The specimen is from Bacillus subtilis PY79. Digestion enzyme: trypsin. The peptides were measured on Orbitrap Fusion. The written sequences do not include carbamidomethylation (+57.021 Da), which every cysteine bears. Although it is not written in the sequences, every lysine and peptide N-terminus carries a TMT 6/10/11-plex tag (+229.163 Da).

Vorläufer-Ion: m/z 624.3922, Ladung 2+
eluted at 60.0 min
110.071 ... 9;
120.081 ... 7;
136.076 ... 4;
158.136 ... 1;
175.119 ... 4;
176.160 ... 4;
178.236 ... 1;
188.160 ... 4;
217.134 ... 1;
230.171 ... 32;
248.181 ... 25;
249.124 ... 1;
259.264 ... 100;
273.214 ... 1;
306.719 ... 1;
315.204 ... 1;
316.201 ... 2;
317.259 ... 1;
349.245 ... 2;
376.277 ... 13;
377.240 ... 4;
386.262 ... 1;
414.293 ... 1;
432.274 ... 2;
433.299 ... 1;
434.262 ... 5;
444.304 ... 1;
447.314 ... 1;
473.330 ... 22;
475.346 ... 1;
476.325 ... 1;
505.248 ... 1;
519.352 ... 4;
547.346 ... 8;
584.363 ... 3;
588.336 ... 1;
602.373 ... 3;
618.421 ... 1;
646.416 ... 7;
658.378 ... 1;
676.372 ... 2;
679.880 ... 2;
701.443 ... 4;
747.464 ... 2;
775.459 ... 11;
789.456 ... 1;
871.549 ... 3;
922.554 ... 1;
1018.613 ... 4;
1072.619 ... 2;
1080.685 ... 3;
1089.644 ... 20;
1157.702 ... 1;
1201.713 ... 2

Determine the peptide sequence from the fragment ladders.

The precursor has m/z 624.3922 and charge 2+, which gives a neutral mass of 1246.770 Da.

Start at 19.018 (water plus a proton) and follow the y series from the C-terminus:
y1 376.277: +357.259 = K(+229.16)
y2 473.330: +97.053 = P
y3 602.373: +129.043 = E
y4 701.443: +99.070 = V
y6 871.549: +170.106 = a gap that fits A + V, or G + L/I (order open)
Whole peptide (MH+) minus the last y ion: 376.23 = F with the terminal +229.16

b series (read from the N-terminus; start 1.007, a proton):
b1 377.240: +376.233 = F with the terminal +229.16
b2 434.262: +57.022 = G
b3 547.346: +113.084 = L/I
b4 646.416: +99.070 = V
b5 775.459: +129.043 = E
Beyond the last b ion, up to the whole peptide (MH+, less water): 454.31 = a gap that fits K(+229.16) + P (order open)

This spectrum was matched to FGIVEPK, which has a computed mass of 1246.769 Da. The ladders do not distinguish L from I.

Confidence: 99%
Explained peaks:
m/z 120.081: immonium F
m/z 230.171: intact tag
m/z 349.245: a1
m/z 376.277: y1
m/z 377.240: b1
m/z 434.262: b2
m/z 473.330: y2
m/z 519.352: a3
m/z 547.346: b3
m/z 584.363: y3-H2O
m/z 602.373: y3
m/z 618.421: a4
m/z 646.416: b4
m/z 701.443: y4
m/z 747.464: a5
m/z 775.459: b5
m/z 871.549: y6